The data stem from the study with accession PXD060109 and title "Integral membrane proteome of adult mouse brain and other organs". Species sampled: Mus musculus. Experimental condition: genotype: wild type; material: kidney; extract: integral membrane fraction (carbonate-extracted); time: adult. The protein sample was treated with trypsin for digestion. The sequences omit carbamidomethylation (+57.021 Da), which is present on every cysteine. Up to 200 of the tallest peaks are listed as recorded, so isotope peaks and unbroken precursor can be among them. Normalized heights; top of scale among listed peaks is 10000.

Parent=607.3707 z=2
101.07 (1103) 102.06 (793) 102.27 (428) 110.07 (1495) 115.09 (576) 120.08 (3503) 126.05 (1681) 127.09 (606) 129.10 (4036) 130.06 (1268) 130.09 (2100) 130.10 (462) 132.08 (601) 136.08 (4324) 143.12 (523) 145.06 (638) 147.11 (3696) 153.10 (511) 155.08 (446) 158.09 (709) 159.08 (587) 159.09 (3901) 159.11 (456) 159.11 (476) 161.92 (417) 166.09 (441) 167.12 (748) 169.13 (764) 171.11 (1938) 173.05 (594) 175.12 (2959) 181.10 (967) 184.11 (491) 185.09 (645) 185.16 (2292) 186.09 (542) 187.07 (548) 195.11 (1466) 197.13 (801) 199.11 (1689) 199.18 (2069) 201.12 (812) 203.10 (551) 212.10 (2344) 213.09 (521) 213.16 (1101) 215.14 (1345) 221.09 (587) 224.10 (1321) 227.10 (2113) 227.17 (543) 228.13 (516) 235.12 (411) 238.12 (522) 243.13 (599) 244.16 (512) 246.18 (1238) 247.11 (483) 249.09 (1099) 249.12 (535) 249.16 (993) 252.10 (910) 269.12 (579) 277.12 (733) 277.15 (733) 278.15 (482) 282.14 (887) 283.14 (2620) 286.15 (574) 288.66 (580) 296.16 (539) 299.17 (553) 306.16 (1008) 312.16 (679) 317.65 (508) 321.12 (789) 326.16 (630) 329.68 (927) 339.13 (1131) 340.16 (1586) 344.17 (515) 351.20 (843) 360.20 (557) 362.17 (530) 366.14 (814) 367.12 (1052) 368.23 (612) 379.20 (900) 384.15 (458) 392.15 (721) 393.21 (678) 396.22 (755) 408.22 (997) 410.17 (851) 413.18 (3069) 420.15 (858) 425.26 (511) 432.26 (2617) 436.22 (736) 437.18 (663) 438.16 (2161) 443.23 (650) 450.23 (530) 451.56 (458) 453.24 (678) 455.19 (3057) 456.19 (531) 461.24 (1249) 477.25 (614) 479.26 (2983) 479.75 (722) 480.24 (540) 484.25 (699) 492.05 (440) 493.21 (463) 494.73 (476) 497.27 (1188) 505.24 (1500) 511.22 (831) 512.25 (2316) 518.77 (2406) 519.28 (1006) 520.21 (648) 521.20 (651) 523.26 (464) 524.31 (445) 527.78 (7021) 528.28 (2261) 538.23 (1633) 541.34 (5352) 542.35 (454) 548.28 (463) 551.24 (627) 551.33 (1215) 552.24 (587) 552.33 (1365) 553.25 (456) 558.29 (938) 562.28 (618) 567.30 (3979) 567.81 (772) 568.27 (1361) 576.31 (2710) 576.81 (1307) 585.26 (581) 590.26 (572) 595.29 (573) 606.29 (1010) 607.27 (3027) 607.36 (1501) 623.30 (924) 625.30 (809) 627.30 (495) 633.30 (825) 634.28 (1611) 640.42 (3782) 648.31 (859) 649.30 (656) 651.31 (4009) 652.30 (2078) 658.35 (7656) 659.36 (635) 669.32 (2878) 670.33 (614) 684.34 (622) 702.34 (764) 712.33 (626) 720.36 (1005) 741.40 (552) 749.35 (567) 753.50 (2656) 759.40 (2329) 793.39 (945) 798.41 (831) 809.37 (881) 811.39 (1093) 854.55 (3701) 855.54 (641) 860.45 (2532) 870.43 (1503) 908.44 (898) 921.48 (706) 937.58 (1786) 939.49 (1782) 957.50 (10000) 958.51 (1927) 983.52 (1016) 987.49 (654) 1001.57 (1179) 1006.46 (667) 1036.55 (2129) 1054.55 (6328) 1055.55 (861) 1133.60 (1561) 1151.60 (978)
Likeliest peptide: LVM(ox)TLVPVGLR [strong]
Theoretical neutral mass: 1212.7264 Da; Matched intensity: 11%; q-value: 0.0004; From protein: Sodium/myo-inositol cotransporter (Slc5a3, Q9JKZ2); Protein positions: 354-364; Taxon: Mus musculus; Neutral mass: 1212.727 Da; Stretches of unproven order: L1-V2, P7-L10
Assigned peaks:
158.09 y1-17
175.12 y1
185.16 a2
213.16 b2
360.20 b3
443.23 b4-18
461.24 b4
524.31 y5-17
541.34 y5
542.35 y5 13C
640.42 y6
753.50 y7
854.55 y8
937.58 y9-64
1001.57 y9
Probably mixed in: DGPNALTPPPTTPEWVK/3 at m/z 607.31, with y1 147.11, b2 173.05, y2 246.18, y3 432.26, b5 455.19, b6 568.27, y5 658.35, b7 669.32, y6 759.40, y7 860.45, y8 957.50, y9 1054.55, y10 1151.60